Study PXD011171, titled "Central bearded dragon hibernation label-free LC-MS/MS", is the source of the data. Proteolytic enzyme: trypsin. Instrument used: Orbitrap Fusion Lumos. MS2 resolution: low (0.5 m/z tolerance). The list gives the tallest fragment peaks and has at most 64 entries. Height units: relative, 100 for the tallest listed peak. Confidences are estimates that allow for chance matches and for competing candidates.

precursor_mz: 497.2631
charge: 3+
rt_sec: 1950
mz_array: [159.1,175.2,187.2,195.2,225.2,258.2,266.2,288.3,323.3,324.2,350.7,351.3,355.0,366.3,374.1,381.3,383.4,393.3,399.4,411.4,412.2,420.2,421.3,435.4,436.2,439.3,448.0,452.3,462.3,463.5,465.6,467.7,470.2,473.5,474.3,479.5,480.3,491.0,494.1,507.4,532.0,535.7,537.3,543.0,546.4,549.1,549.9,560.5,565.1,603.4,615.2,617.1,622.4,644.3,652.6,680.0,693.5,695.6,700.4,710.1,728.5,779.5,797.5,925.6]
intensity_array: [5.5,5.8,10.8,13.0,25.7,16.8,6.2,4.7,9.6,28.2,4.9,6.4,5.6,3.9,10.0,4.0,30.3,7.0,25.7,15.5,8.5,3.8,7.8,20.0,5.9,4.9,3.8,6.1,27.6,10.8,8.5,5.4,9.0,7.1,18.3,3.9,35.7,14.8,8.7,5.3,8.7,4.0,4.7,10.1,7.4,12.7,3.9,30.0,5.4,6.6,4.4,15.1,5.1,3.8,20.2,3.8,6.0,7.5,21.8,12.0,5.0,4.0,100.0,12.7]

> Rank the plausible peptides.
ADALGHKPPETTPR, 0.99

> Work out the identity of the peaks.
a2 159.1, y1 175.2, b2 187.2, b3 258.2, y10+++ 374.1, y7++ 399.4, b9-H2O++ or y12+++ 435.4, y4 474.3, y9++ 532.0, a6 537.3, y10++ 560.5, y5 603.4, y11++ 617.1, y12++ 652.6, b7 693.5, y6 700.4, y13++ 710.1, y7-H2O 779.5, y7 797.5, y8 925.6

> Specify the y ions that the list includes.
y1, y4, y5, y6, y7, y8, y9, y10, y11, y12 and y13.

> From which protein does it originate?
Septin-9 isoform X1 (SEPTIN9, A0A6J0T3T9), residues 137 to 150.

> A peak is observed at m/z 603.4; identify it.
The identity of the m/z 603.4 peak is y5: the last 5 residues (ETTPR), charge 1+.